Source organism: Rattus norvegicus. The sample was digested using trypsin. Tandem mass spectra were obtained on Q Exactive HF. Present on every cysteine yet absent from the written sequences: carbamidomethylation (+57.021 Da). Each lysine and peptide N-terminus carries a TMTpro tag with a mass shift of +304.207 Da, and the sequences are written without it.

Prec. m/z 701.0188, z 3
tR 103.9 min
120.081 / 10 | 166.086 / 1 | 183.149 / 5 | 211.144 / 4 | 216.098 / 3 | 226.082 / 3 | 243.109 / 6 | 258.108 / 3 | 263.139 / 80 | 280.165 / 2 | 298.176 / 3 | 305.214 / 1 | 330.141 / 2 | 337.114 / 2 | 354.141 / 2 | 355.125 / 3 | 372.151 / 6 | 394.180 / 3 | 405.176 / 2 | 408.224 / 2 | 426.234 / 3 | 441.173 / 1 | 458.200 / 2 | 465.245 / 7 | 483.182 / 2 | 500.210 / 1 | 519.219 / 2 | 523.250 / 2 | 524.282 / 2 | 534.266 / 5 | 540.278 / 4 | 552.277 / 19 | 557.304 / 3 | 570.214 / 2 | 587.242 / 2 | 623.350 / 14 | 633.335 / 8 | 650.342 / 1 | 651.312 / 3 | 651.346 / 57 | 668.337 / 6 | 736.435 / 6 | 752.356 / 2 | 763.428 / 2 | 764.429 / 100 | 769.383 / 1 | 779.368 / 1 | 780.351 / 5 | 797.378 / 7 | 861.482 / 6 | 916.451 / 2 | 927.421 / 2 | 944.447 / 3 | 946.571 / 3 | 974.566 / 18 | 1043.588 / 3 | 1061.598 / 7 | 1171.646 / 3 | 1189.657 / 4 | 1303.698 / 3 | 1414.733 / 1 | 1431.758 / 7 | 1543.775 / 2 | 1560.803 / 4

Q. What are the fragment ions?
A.
mz,ion
120.081,immonium F
166.086,y1
183.149,int. LP-CO
211.144,int. LP
216.098,int. SQ
243.109,int. QN
258.108,int. QE
263.139,y2
280.165,int. PLS-H2O
298.176,int. PLS
305.214,whole tag
330.141,int. SQN
354.141,int. NQE-H2O
372.151,int. NQE
394.180,y3
405.176,int. QEF
426.234,int. PLSQ
458.200,int. SQNQ
465.245,b1
500.210,int. QNQE
519.219,int. NQEF
524.282,a2
534.266,b2-H2O
540.278,int. PLSQN
552.277,b2
623.350,a3
633.335,b3-H2O
651.346,b3
668.337,int. PLSQNQ
736.435,a4
764.429,b4
861.482,b5
946.571,a6
974.566,b6
1043.588,b7-H2O
1061.598,b7
1171.646,b8-H2O
1189.657,b8
1303.698,b9
1414.733,b10-NH3
1431.758,b10
1543.775,b11-NH3
1560.803,b11

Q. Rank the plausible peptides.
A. CSVLPLSQNQEFMPF
Posterior probability: 99%
Alternatives: -

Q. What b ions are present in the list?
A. b1, b2, b3, b4, b5, b6, b7, b8, b9, b10 and b11.

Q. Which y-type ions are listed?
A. y1, y2 and y3.

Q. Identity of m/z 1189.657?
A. Identity of m/z 1189.657: b8 - the first 8 residues (CSVLPLSQ), charge 1+.